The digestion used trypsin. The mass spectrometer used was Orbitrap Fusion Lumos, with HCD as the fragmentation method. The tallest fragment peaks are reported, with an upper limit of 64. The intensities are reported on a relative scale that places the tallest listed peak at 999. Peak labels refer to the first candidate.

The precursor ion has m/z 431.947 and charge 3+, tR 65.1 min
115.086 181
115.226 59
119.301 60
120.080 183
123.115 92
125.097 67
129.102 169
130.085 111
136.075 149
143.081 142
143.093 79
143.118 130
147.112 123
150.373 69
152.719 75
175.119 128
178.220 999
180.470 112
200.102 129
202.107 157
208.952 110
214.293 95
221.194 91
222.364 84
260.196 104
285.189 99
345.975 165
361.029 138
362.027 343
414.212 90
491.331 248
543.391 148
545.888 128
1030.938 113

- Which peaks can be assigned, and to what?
  147.112: y1, 260.196: y2, 543.391: y5, 491.331: y8++, 143.081: b2, 200.102: b3, 129.102: y1-H2O, 130.085: y1-NH3, 115.086: a2

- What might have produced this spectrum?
    AAGLPVK[GG]GIILK	confident

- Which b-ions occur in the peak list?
  b2 and b3.

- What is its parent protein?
  Major centromere autoantigen B (CENPB, P07199), residues 90 to 101.

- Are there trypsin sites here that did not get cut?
  No.

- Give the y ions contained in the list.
  y1, y2, y5 and y8.